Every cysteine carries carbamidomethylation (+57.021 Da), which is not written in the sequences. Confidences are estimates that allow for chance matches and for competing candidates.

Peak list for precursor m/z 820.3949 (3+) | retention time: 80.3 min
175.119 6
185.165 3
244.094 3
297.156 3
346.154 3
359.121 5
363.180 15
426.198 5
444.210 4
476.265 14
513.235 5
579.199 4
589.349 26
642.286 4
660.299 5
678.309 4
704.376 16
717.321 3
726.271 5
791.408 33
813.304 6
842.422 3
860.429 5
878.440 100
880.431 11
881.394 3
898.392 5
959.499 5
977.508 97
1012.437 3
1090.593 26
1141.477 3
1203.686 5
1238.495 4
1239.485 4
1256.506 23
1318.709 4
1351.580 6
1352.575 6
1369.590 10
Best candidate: AAATESFGYNEDLIVSSDIIGMR
How sure: 99%
PTMs: none; Formula: C106H167N27O38S; Matched intensity: 92%; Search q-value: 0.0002; Observed mass: 2458.163 Da
Peak annotations:
y(1)	175.119
internal-NE	244.094
b(4)-H2O	297.156
y(3)-NH3	346.154
internal-NED	359.121
y(3)	363.180
b(5)-H2O	426.198
b(5)	444.210
y(4)	476.265
b(6)-H2O	513.235
y(5)	589.349
b(7)-H2O	660.299
b(7)	678.309
y(6)	704.376
b(8)-H2O	717.321
y(7)	791.408
y(8)-H2O	860.429
y(8)	878.440
b(9)	898.392
y(9)-H2O	959.499
y(9)	977.508
b(10)	1012.437
y(10)	1090.593
b(11)	1141.477
y(11)	1203.686
b(12)-H2O	1238.495
b(12)-NH3	1239.485
b(12)	1256.506
y(12)	1318.709
b(13)-H2O	1351.580
b(13)-NH3	1352.575
b(13)	1369.590

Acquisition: Derived from Segatella baroniae B14. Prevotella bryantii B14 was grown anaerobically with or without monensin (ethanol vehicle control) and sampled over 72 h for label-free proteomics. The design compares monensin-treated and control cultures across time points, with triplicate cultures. The sample: strain: B14; material: cells; medium: M2-B. Proteins were cut into peptides with trypsin. Measured on Q Exactive HF (HCD).